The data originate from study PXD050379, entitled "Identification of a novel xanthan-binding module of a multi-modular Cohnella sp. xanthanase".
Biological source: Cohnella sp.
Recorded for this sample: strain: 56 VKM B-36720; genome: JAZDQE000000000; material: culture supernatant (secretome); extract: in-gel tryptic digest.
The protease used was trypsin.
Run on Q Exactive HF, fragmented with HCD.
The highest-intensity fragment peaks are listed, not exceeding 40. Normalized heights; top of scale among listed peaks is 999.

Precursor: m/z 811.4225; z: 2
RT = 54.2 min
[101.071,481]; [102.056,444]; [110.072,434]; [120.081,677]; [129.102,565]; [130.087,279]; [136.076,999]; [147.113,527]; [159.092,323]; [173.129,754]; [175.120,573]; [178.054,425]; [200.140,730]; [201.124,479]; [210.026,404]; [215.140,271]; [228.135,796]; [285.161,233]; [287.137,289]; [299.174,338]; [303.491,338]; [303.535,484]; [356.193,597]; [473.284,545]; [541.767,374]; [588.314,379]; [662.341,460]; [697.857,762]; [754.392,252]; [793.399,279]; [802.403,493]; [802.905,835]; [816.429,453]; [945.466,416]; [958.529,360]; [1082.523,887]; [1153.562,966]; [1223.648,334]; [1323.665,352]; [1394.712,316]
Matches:
1. NIAGIAHEIDDLANR (confidence 99%)
PTMs: none; Elemental formula: C68H112N22O24; Intensity explained: 55%; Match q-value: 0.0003; From protein: Dihydrolipoamide acetyltransferase component of pyruvate dehydrogenase complex (KB449_10450, A0ABT6TGE0); Position in protein: 360-374; Neutral mass: 1620.830 Da
Labelled peaks: 102.056 -> imm E; 110.072 -> imm H; 175.120 -> y1; 200.140 -> a2; 228.135 -> b2; 299.174 -> b3; 356.193 -> b4; 473.284 -> y4; 541.767 -> y9++; 588.314 -> y5; 662.341 -> y12++; 697.857 -> y13++; 754.392 -> y14++; 802.905 -> precursor-NH3++; 816.429 -> y7; 945.466 -> y8; 1082.523 -> y9; 1153.562 -> y10; 1323.665 -> y12; 1394.712 -> y13